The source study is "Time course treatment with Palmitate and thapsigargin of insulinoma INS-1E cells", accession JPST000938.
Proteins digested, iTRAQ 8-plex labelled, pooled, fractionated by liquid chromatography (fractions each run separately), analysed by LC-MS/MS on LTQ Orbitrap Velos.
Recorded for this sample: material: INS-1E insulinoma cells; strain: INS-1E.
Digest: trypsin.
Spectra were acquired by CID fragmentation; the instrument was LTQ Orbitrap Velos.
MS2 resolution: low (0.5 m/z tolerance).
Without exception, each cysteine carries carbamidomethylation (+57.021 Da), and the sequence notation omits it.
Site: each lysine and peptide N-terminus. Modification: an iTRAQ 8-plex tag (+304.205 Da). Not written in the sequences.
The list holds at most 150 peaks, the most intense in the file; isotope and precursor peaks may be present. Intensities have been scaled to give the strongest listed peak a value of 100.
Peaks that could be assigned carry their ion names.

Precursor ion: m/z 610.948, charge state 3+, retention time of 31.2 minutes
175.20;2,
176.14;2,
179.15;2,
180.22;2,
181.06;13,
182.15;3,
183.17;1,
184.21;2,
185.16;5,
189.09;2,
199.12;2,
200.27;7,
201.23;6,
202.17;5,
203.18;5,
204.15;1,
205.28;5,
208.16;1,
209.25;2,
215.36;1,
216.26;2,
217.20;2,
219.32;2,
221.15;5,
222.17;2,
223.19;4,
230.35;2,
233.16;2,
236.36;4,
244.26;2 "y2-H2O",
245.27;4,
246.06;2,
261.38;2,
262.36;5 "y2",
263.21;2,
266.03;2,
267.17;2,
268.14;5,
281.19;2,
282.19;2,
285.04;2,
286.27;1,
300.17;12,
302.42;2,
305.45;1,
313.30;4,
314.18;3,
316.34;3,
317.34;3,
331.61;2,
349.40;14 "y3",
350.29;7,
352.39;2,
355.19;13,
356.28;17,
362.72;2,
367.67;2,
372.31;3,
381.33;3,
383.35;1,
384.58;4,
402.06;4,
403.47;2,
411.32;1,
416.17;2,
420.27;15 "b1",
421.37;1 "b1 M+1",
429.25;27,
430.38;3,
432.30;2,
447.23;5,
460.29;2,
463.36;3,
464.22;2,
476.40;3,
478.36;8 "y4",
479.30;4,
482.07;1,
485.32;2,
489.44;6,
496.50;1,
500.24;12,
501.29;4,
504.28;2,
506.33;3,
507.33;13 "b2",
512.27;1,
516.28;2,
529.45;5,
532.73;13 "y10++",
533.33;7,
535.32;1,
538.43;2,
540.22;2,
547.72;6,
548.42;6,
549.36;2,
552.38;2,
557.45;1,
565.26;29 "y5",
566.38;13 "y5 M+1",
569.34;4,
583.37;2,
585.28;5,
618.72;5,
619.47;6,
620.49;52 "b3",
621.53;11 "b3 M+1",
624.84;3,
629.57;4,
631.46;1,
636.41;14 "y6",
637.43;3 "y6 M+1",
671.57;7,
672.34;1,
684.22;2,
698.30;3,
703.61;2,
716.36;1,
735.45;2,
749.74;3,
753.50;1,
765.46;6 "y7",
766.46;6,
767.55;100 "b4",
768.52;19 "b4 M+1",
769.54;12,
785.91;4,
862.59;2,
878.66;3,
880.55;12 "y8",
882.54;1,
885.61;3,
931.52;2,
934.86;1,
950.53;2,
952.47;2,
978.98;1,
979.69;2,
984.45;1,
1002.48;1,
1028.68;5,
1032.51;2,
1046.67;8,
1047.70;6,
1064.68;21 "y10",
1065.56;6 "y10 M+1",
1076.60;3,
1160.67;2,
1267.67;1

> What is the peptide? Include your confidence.
DSLM[Oxidation]PSDEASESSR (confidence 0.99)

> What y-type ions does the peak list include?
y2, y3, y4, y5, y6, y7, y8 and y10.